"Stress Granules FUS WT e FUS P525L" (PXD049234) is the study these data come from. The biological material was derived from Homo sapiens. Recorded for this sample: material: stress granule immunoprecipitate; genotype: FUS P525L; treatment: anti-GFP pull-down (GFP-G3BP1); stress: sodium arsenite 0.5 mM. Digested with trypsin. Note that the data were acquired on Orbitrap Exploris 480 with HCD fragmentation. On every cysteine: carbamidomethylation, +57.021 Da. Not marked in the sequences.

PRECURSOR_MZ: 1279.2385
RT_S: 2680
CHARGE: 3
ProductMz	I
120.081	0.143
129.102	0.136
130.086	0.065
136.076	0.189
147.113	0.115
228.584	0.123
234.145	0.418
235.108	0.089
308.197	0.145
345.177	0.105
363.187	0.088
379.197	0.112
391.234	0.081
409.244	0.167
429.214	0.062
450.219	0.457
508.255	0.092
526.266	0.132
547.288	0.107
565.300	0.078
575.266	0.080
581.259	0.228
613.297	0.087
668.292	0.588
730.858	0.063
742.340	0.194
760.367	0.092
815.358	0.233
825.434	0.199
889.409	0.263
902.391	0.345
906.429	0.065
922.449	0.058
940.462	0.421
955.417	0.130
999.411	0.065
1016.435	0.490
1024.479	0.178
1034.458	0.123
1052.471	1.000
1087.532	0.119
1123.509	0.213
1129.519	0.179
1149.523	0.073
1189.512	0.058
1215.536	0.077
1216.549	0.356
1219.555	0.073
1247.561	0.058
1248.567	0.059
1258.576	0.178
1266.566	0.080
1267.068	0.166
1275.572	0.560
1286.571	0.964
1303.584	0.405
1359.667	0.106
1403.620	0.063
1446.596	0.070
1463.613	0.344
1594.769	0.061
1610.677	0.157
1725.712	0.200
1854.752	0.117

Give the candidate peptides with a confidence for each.
1) YAPPPSFSEFYPPLTSSLEDFCSSLNSFSMSESK (0.98)

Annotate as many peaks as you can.
ion	m/z
y1	147.113
y2	234.145
y3	363.187
y4	450.219
y5	581.259
y6	668.292
y7	815.358
y8	902.391
y9	1016.435
y10	1129.519
y11	1216.549
y12	1303.584
y13	1463.613
y14	1610.677
y15	1725.712
y16	1854.752
y23^2	1275.572
b2	235.108
b4	429.214
b5	526.266
b6	613.297
b7	760.367
b10	1123.509
b11	1286.571
y1-H2O	129.102
y1-NH3	130.086
y3-H2O	345.177
y9-NH3	999.411
y13-NH3	1446.596
y23-H2O^2	1266.566
y23-NH3^2	1267.068
b5-H2O	508.255
a11	1258.576
PPL internal	308.197
PPPS internal	379.197
PPLT internal	409.244
F immonium	120.081
Y immonium	136.076

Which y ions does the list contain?
y1, y2, y3, y4, y5, y6, y7, y8, y9, y10, y11, y12, y13, y14, y15, y16 and y23.

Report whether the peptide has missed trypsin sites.
None.

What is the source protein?
Zinc finger CCCH domain-containing protein 7A (ZC3H7A, Q8IWR0), residues 335 to 368.